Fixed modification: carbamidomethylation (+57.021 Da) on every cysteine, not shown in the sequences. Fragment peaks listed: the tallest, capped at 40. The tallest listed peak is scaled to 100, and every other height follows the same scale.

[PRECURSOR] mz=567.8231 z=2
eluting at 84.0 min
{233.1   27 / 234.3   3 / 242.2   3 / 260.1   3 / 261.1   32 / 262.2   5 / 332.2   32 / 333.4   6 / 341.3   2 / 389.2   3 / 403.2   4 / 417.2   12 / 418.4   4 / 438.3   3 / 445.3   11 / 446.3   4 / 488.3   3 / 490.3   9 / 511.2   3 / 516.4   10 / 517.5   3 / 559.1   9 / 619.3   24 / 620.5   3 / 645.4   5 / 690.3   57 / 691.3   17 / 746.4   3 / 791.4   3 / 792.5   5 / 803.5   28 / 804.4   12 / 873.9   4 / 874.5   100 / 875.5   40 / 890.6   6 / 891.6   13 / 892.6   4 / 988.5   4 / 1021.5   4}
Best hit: LFALAETELK - very high, 99%
Mods: none | Elemental formula: C53H87N11O16 | Intensity explained: 81% | Bond coverage: 9 of 9 | Protein: M3 family oligoendopeptidase (HNR31_001020, A0A7V9Z563) | Location: 112-121 | Species: Thermaerobacillus caldiproteolyticus | Neutral mass: 1133.632 Da
Explained peaks:
y8: 874.5
y6: 690.3
b3: 332.2
b2: 261.1
y7: 803.5
a2: 233.1
y5: 619.3
y6+i: 691.3
y7+i: 804.4
a4: 417.2
b4: 445.3
b5: 516.4
p-H2O²⁺: 559.1
y4: 490.3
b6: 645.4
y9: 1021.5
b9: 988.5
b4+i: 446.3
a5: 488.3
y3: 389.2
y2-H2O: 242.2
y9²⁺: 511.2
y5+i: 620.5
b7: 746.4
b5+i: 517.5
y2: 260.1

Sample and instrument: The sample derives from Thermaerobacillus caldiproteolyticus. Digestion protease: trypsin. These are CID spectra acquired on LTQ Orbitrap Elite. Fragment masses are of low resolution, good to about 0.5 m/z.